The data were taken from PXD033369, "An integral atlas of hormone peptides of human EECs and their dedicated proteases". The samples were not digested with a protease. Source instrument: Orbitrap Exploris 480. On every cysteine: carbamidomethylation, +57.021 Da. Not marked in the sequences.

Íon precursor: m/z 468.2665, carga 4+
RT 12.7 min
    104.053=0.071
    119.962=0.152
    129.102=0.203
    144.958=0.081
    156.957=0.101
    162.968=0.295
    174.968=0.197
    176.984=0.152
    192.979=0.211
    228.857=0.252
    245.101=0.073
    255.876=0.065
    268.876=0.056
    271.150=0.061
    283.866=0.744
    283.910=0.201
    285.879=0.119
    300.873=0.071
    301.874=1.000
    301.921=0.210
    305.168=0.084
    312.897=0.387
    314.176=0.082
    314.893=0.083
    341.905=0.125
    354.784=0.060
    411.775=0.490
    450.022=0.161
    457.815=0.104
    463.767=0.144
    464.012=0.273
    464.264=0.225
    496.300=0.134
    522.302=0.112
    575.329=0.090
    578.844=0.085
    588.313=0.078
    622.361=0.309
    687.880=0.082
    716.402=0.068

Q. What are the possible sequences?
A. NRPKMSLAQKKDRVAQ (confident)

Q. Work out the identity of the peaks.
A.
104.05  imm. M
271.15  b2+
305.17  b5-H2O++
314.18  b5++
463.77  prec-H2O++++
464.01  prec-NH3++++
464.26  prec-NH3++++ isotope
496.30  b4+
522.30  y9++
575.33  b15+++
578.84  y10++
588.31  y5+
622.36  y11++
687.88  y12++
716.40  y6+

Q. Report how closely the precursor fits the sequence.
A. The deviation from the calculated m/z of 468.2664 is +0.1 ppm.

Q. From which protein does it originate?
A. Large ribosomal subunit protein uL18 (RPL5, P46777), residues 267 to 282.

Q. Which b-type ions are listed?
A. b2, b4, b5 and b15.

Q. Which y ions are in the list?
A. y5, y6, y9, y10, y11 and y12.